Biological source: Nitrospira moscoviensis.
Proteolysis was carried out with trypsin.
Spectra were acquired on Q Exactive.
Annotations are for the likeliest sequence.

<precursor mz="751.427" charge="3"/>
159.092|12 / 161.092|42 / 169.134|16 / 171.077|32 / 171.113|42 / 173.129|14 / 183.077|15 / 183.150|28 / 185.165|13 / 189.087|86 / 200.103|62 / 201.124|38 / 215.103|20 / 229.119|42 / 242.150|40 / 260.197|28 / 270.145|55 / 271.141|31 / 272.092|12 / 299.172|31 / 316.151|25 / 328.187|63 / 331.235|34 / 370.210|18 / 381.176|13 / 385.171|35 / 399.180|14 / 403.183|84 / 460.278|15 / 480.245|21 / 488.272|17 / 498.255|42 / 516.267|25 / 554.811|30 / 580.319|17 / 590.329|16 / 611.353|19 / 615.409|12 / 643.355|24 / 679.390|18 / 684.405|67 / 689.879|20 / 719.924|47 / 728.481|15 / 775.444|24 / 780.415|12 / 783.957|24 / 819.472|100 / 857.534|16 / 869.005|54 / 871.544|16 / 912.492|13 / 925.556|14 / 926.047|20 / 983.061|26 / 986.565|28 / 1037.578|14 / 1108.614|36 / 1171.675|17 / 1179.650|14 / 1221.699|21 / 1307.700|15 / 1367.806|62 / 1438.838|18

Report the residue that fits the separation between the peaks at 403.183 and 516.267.
Here the gap is 113.084, a match for leucine or isoleucine (L/I) with its residue mass of 113.084.

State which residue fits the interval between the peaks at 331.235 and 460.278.
With a residue mass of 129.043, glutamate (E) matches the gap of 129.043.

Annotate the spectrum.
161.092: a2, 171.077: b2-H2O, 171.113: internal-VA, 173.129: internal-TV-CO, 189.087: b2, 200.103: internal-AQ, 201.124: internal-TV, 215.103: internal-VD, 229.119: internal-DL, 260.197: y2, 270.145: b3-H2O, 271.141: internal-AQA, 299.172: internal-VAQ, 316.151: internal-TVD, 328.187: internal-VDL, 331.235: y3, 370.210: internal-VAQA, 385.171: b4-H2O, 403.183: b4, 460.278: y4, 488.272: a5, 498.255: b5-H2O, 516.267: b5, 684.405: y13^2+, 719.924: y14^2+, 775.444: y15-NH3^2+, 783.957: y15^2+, 819.472: y16^2+, 869.005: y17^2+, 871.544: y8, 925.556: y18^2+, 983.061: y19^2+, 986.565: y9, 1171.675: y11, 1367.806: y13, 1438.838: y14

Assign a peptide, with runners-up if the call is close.
#1 STVDLVAQAPVGKDRAALEAIK (prob. 0.99)

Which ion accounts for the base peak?
m/z 819.472 is y16^2+: the last 16 residues (AQAPVGKDRAALEAIK), charge 2+.